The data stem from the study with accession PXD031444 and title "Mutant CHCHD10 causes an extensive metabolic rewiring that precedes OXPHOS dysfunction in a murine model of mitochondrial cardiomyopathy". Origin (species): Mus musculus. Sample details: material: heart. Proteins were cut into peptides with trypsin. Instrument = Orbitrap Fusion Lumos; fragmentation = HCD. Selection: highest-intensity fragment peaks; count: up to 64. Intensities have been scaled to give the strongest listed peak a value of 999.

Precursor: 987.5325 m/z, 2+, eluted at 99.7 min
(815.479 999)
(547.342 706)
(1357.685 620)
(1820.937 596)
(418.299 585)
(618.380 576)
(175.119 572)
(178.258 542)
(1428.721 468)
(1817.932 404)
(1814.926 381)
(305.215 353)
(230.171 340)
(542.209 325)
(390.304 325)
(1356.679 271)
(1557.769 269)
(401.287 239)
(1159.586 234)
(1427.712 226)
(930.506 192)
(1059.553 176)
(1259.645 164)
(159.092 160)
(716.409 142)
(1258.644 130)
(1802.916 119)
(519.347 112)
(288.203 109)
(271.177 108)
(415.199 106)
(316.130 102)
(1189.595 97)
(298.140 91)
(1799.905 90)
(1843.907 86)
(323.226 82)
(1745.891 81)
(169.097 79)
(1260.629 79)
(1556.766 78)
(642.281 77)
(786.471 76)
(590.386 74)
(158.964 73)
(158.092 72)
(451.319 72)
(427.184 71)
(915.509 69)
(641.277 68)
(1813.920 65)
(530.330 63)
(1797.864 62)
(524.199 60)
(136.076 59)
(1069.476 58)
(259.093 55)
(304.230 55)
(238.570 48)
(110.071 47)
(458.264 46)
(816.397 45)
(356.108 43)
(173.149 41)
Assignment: [TMTpro]-LEAPAEEDVWEILR 0.99
PTMs: a TMTpro tag on the N-terminus; Chemical formula: C83[13C]7H141N19[15N]2O28; Theoretical neutral mass: 1973.0430 Da; Intensity explained: 60%; Backbone bonds with an ion: 12 of 13; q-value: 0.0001; Taxon: Mus musculus; Observed mass: 1973.050 Da
Fragment ions:
(815.479 999) <y6>
(547.342 706) <b2>
(1357.685 620) <unknown>
(1820.937 596) <unknown>
(418.299 585) <b1>
(618.380 576) <b3>
(175.119 572) <y1>
(178.258 542) <unknown>
(1428.721 468) <unknown>
(1817.932 404) <unknown>
(1814.926 381) <unknown>
(305.215 353) <cleaved tag>
(230.171 340) <unknown>
(542.209 325) <int(PAEED)>
(390.304 325) <a1>
(1356.679 271) <y11>
(1557.769 269) <unknown>
(401.287 239) <y3>
(1159.586 234) <b8>
(1427.712 226) <y12>
(930.506 192) <y7>
(1059.553 176) <y8>
(1259.645 164) <b9 13C>
(159.092 160) <imm(W)>
(716.409 142) <y5>
(1258.644 130) <b9>
(1802.916 119) <unknown>
(519.347 112) <a2>
(288.203 109) <y2>
(271.177 108) <y2-NH3>
(415.199 106) <int(VWE)>
(316.130 102) <int(WE)>
(1189.595 97) <unknown>
(298.140 91) <int(EAP)>
(1799.905 90) <unknown>
(1843.907 86) <unknown>
(323.226 82) <unknown>
(1745.891 81) <unknown>
(169.097 79) <int(AP)>
(1260.629 79) <unknown>
(1556.766 78) <y13>
(642.281 77) <unknown>
(786.471 76) <b5>
(590.386 74) <a3>
(158.964 73) <unknown>
(158.092 72) <y1-NH3>
(451.319 72) <unknown>
(427.184 71) <int(PAEE)>
(915.509 69) <b6>
(641.277 68) <int(PAEEDV)>
(1813.920 65) <unknown>
(530.330 63) <y4>
(1797.864 62) <unknown>
(524.199 60) <unknown>
(136.076 59) <unknown>
(1069.476 58) <unknown>
(259.093 55) <int(EE)>
(304.230 55) <unknown>
(238.570 48) <unknown>
(110.071 47) <unknown>
(458.264 46) <unknown>
(816.397 45) <unknown>
(356.108 43) <unknown>
(173.149 41) <unknown>